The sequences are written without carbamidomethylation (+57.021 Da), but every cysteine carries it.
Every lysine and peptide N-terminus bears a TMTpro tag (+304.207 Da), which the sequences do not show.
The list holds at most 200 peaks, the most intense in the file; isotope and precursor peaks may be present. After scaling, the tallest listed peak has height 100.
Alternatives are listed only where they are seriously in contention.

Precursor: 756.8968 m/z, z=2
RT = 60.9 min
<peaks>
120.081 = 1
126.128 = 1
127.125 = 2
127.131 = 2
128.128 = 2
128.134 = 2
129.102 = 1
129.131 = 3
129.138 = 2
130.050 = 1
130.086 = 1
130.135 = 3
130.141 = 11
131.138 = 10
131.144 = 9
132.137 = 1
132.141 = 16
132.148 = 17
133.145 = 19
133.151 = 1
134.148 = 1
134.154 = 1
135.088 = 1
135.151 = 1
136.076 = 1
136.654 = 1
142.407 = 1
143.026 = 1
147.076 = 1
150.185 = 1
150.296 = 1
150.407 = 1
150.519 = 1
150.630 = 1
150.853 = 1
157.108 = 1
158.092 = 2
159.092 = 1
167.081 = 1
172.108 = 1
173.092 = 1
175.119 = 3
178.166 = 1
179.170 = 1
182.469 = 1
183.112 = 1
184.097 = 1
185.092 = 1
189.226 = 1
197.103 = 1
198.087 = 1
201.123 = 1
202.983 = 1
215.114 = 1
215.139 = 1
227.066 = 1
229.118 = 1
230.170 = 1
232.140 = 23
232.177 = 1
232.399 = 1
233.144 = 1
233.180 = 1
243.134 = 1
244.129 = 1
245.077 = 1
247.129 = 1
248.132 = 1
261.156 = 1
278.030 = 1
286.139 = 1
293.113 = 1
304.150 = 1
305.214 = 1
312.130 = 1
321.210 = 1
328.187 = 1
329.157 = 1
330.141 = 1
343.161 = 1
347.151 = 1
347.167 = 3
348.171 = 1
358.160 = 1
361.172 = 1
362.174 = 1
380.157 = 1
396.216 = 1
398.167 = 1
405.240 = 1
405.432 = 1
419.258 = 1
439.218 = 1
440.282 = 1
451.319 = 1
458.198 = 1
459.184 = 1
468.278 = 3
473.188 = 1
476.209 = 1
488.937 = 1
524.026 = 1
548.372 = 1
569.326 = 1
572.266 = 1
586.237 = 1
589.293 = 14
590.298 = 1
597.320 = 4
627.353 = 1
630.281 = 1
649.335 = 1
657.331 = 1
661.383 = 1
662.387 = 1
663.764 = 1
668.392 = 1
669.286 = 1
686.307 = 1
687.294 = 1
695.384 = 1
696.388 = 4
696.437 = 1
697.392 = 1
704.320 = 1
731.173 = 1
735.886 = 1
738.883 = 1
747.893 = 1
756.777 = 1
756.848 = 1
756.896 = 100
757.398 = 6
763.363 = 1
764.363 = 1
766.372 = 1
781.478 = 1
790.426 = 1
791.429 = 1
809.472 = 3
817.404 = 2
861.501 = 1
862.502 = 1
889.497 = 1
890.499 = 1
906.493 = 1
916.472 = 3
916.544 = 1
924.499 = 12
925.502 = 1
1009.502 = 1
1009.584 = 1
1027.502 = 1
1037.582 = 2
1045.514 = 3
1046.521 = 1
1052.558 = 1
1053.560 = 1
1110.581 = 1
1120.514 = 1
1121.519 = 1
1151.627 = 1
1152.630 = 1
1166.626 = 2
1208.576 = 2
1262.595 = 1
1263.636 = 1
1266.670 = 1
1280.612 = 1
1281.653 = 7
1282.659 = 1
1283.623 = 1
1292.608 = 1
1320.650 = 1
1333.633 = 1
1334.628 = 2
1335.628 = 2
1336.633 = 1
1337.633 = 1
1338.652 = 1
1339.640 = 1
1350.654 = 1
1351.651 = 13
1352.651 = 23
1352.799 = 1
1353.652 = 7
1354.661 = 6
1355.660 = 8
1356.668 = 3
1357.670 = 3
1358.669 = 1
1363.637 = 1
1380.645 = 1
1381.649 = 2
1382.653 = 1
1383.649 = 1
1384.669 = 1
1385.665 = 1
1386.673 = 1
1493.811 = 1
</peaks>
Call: YEVIDIEDGR (99%)
Chemical formula: C60[13C]7H106N14[15N]2O23 | Monoisotopic mass: 1511.7792 Da | Precursor error: -0.1 ppm | Explained intensity: 73% | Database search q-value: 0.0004 | From protein: Rho guanine nucleotide exchange factor 9 (Arhgef9, Q3UTH8) | Location: 371-380 | Protein's organism: Mus musculus
What each peak is: reporter ion at 126.13 | reporter ion at 127.13 | reporter ion at 127.13 | reporter ion at 128.13 | reporter ion at 128.13 | reporter ion at 129.13 | reporter ion at 129.14 | reporter ion at 130.14 | reporter ion at 130.14 | reporter ion at 131.14 | reporter ion at 131.14 | reporter ion at 132.14 | reporter ion at 132.14 | reporter ion at 132.15 | reporter ion at 133.15 | reporter ion at 133.15 | reporter ion at 134.15 | reporter ion at 134.15 | reporter ion at 135.15 | imm Y at 136.08 | y1-H2O at 157.11 | y1-NH3 at 158.09 | y1 at 175.12 | EV-CO internal at 201.12 | y2-NH3 at 215.11 | IE-CO internal at 215.14 | ED-H2O internal at 227.07 | EV internal at 229.12 | y2 at 232.14 | y2 iso1 at 233.14 | IE internal at 243.13 | ED internal at 245.08 | tag ion at 305.21 | VID internal at 328.19 | y3-H2O at 329.16 | y3-NH3 at 330.14 | y3 at 347.17 | y3 iso1 at 348.17 | DIE internal at 358.16 | a1 at 440.28 | y4-H2O at 458.20 | y4-NH3 at 459.18 | b1 at 468.28 | DIED internal at 473.19 | y4 at 476.21 | a2 at 569.33 | y5-NH3 at 572.27 | y5 at 589.29 | y5 iso1 at 590.30 | b2 at 597.32 | a3 at 668.39 | y6-H2O at 686.31 | y6-NH3 at 687.29 | b3 at 696.39 | b3 iso1 at 697.39 | y6 at 704.32 | p-H2O++ at 747.89 | p++ at 756.90 | p++ iso1 at 757.40 | a4 at 781.48 | b4 at 809.47 | y7 at 817.40 | b5-H2O at 906.49 | y8 at 916.47 | b5 at 924.50 | b5 iso1 at 925.50 | a6 at 1009.58 | y9-H2O at 1027.50 | b6 at 1037.58 | y9 at 1045.51 | y9 iso1 at 1046.52 | b7 at 1166.63 | b8-H2O at 1263.64 | b8 at 1281.65 | b8 iso1 at 1282.66

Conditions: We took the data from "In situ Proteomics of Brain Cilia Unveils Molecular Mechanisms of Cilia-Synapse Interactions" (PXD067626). Sample: Mus musculus. Sample details: extract: streptavidin-enriched biotinylated proteins; fraction: fraction 1. Proteins were proteolysed with trypsin. The spectra were recorded with HCD fragmentation.